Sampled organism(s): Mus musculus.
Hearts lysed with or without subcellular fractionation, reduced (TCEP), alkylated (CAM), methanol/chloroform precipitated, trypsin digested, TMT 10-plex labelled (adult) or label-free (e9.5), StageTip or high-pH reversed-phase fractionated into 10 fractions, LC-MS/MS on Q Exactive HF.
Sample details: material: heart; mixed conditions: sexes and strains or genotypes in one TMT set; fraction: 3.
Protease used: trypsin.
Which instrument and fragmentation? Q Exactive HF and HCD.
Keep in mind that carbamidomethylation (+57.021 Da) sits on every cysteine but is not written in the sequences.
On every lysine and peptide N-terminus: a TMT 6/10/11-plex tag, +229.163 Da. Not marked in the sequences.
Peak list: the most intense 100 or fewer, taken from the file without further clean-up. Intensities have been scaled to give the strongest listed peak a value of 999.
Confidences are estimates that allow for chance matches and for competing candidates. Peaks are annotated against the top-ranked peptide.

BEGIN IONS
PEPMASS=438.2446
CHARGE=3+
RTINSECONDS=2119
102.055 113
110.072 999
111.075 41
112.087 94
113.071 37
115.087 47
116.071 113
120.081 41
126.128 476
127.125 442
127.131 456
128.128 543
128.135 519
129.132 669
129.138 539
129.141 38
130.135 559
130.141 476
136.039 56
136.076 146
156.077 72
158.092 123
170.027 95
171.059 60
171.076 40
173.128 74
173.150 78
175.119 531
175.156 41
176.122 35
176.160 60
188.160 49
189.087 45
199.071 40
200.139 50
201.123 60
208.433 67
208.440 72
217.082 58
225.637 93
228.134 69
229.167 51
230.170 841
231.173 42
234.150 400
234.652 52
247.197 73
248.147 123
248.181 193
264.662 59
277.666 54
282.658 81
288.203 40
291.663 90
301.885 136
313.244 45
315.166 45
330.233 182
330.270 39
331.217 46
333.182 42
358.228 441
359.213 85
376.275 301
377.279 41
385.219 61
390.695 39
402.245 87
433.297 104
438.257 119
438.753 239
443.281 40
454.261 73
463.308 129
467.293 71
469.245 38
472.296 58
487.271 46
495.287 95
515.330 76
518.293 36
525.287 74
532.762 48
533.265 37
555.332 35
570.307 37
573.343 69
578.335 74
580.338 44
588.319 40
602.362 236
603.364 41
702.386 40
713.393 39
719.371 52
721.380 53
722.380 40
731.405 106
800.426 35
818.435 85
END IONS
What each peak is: Imm-E = 102.055 | Imm-H = 110.072 | Imm-H M+1 = 111.075 | Imm-R-NH3 = 112.087 | reporter = 126.128 | reporter = 127.125 | reporter = 127.131 | reporter = 128.128 | reporter = 128.135 | reporter = 129.132 | reporter = 129.138 | reporter = 129.141 | reporter = 130.135 | reporter = 130.141 | y1-NH3 = 158.092 | y1 = 175.119 | y1 M+1 = 176.122 | whole tag = 230.170 | whole tag M+1 = 231.173 | b2++ = 248.147 | b3-H2O++ = 282.658 | y2 = 288.203 | b3++ = 291.663 | SLN internal = 315.166 | a1 = 330.233 | b1 = 358.228 | y3-NH3 = 385.219 | b5-H2O++ = 390.695 | y3 = 402.245 | a2 = 467.293 | y8-H2O++ = 469.245 | b2 = 495.287 | y4 = 515.330 | y5 = 602.362 | y5 M+1 = 603.364 | y6-H2O = 713.393 | y6 = 731.405 | y7-H2O = 800.426 | y7 = 818.435
Leading candidate: QHSESLNIR, confident, 99%
Mods: only the fixed ones | Formula: C52[13C]4H94N17[15N]O18 | Calculated mass: 1311.7098 Da | Error: +1.6 ppm | Share of listed intensity explained: 67% | Source protein: Intercellular adhesion molecule 2 (Icam2, P35330) | Measured neutral mass: 1311.712 Da